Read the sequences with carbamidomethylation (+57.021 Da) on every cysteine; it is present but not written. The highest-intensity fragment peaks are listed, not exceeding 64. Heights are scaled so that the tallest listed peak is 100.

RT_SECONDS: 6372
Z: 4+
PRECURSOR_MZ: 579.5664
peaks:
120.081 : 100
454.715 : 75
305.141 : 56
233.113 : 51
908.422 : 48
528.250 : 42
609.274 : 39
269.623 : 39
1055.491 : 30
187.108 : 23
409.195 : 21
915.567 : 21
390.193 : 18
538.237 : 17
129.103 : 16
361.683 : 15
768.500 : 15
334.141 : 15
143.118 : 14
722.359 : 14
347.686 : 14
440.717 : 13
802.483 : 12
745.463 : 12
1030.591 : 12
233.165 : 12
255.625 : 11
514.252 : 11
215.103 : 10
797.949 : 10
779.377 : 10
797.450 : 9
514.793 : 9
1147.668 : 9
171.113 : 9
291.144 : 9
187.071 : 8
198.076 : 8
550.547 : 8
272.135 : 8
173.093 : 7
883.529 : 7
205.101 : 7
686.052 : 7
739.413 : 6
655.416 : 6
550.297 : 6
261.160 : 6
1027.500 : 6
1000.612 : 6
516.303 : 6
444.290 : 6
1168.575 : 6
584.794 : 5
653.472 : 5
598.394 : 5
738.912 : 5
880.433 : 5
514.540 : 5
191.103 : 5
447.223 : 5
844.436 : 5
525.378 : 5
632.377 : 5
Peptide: DRHEALGEFIFDKKLLGIDV (confidence 99%)
PTMs: none
Error: +1.9 ppm
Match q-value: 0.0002
Order not shown by the fragments: D1-R2, D12-L15, L16-I18, D19-V20
Fragment assignments:
120.081	Imm-F
143.118	internal-LG-CO
171.113	internal-LG
187.071	internal-GE
205.101	b3++
215.103	y2-H2O
233.113	y2
233.165	internal-FI-CO
261.160	internal-FI
269.623	b4++
272.135	b2
305.141	b5++
334.141	internal-GEF
361.683	b6++
390.193	b7++
409.195	b3
447.223	internal-LGEF
454.715	b8++
516.303	y5
528.250	b9++
538.237	b4
584.794	b10++
609.274	b5
722.359	b6
779.377	b7
797.450	y14++
797.949	y14++ isotope
880.433	a8
908.422	b8
1000.612	y9
1027.500	a9
1055.491	b9
1147.668	y10
1168.575	b10

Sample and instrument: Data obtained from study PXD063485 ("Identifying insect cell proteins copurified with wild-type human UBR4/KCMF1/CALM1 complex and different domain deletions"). Organism of origin: Trichoplusia ni. Sample conditions: strain: High Five cells; material: purified recombinant human UBR4/KCMF1/CALM1 complex with copurified insect proteins; extract: HisTrap affinity and size-exclusion purification. The protease used was Asp-N. Spectra from Orbitrap Exploris 480, fragmentation method HCD.